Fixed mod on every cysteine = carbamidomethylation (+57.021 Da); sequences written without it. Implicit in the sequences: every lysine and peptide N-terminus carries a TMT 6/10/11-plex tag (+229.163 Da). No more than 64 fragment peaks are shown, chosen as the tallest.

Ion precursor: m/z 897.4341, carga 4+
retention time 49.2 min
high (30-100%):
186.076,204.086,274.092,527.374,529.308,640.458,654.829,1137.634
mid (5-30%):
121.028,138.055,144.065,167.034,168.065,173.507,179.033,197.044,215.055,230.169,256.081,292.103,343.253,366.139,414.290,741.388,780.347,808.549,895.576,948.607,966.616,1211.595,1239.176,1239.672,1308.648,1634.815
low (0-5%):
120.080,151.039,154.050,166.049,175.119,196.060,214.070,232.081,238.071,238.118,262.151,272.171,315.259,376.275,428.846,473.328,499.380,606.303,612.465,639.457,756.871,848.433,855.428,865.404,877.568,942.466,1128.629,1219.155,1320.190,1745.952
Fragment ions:
  175.119 y1
  262.151 y2
  529.308 y5
  741.388 y7
  855.428 y8
  942.466 y9
  1211.595 y12
  606.303 y12 2+
  1308.648 y13
  654.829 y13 2+
  1634.815 y17
  343.253 b1
  414.290 b2
  527.374 b3
  640.458 b4
  808.549 b6
  895.576 b7
  966.616 b8
  1745.952 b16
  877.568 b7-H2O
  948.607 b8-H2O
  315.259 a1
  499.380 a3
  612.465 a4
  138.055 HexNAc fragment oxonium
  144.065 HexNAc fragment oxonium
  168.065 HexNAc-2H2O oxonium
  186.076 HexNAc-H2O oxonium
  204.086 HexNAc oxonium
  274.092 NeuAc-H2O oxonium
  292.103 NeuAc oxonium
  366.139 HexHexNAc oxonium
  1137.634 Y0 2+
  1239.176 Y1 2+
  230.169 whole tag
  1239.672 Y1 2+ M+1
Best match: LAILPASAPPATSNPDPAVSR with O-linked sugar of composition HexNAc2Hex2NeuAc2 (+1312.455 Da); the site is not settled
Confidence: high
Could also be: none in contention

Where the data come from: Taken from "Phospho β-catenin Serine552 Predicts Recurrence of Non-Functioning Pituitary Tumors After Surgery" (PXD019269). Source species: Homo sapiens. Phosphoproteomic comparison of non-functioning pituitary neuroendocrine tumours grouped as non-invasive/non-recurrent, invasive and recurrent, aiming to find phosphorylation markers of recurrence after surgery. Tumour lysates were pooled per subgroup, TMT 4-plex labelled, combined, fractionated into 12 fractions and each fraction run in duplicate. The sample: material: pituitary tumour tissue; clinical group: non-functioning pituitary tumour; extract: TiO2 phosphopeptide enrichment; tmt channels: non-invasive/non-recurrent (126), invasive (127, 129), recurrent (130); fraction: bRPLC fraction 10. The peptides come from proteins digested with trypsin. The instrument was LTQ Orbitrap, and the fragmentation method was HCD.